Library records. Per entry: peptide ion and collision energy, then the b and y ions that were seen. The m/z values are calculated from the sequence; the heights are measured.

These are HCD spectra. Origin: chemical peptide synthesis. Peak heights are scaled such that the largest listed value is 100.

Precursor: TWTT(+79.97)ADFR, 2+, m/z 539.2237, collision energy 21
<peaks>
175.119 Th / 6 [y1]
288.134 Th / 80 [b2]
322.187 Th / 42 [y2]
389.182 Th / 10 [b3]
395.660 Th / 3 [y6++]
437.214 Th / 20 [y3]
488.700 Th / 14 [y7++]
508.251 Th / 12 [y4]
689.265 Th / 9 [y5]
756.260 Th / 11 [b6]
790.313 Th / 100 [y6]
</peaks>

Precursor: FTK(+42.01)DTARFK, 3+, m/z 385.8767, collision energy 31
<peaks>
147.113 Th / 9 [y1]
249.123 Th / 4 [b2]
294.181 Th / 6 [y2]
311.687 Th / 8 [y5++]
369.201 Th / 5 [y6++]
450.282 Th / 7 [y3]
454.253 Th / 35 [y7++]
504.777 Th / 20 [y8++]
521.319 Th / 18 [y4]
622.367 Th / 52 [y5]
737.394 Th / 100 [y6]
907.500 Th / 6 [y7]
</peaks>

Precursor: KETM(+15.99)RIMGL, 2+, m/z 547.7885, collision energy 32
<peaks>
132.102 Th / 15 [y1]
189.123 Th / 23 [y2]
258.145 Th / 15 [b2]
320.164 Th / 7 [y3]
331.668 Th / 4 [b5++]
388.210 Th / 5 [b6++]
453.730 Th / 19 [b7++]
482.241 Th / 8 [b8++]
589.349 Th / 9 [y5]
662.329 Th / 5 [b5]
736.384 Th / 16 [y6]
775.413 Th / 5 [b6]
837.432 Th / 100 [y7]
966.475 Th / 85 [y8]
</peaks>

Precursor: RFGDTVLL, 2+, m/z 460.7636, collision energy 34
<peaks>
132.102 Th / 29 [y1]
245.186 Th / 25 [y2]
476.225 Th / 28 [b4]
577.273 Th / 64 [b5]
676.341 Th / 100 [b6]
789.425 Th / 28 [b7]
</peaks>